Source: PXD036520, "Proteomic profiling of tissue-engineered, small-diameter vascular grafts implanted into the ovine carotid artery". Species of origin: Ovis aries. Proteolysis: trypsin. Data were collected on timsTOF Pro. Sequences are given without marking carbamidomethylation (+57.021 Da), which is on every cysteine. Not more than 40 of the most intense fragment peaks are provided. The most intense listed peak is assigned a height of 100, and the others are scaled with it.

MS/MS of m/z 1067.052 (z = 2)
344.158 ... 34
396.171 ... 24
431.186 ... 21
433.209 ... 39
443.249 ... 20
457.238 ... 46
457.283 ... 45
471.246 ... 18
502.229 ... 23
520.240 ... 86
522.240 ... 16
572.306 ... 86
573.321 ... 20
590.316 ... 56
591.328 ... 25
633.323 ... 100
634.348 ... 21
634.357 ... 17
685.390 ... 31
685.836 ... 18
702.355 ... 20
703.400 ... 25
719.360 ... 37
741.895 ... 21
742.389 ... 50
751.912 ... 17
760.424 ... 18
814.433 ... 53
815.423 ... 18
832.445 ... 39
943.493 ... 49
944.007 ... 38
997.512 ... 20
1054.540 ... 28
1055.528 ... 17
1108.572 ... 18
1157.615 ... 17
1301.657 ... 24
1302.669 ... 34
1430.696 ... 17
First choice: FLTIDIEPDIETLLSQGASA (0.90)
Elemental formula: C95H153N21O34 | Calculated mass: 2132.0889 Da | Bond coverage: 7 of 19 | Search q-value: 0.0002 | Stretches of unproven order: F1-D5, P8-I10, E11-L13, Q16-A20
Assigned peaks: 433.209: y5; 520.240: y6; 633.323: y7; 1301.657: y13; 1430.696: y14; 590.316: b5; 703.400: b6; 832.445: b7; 1157.615: b10; 502.229: y6-H2O; 457.283: b4-H2O; 572.306: b5-H2O; 685.390: b6-H2O; 814.433: b7-H2O; 344.158: internal SQGA; 443.249: internal LTID; 471.246: internal IDIE; 1302.669: y13 isotope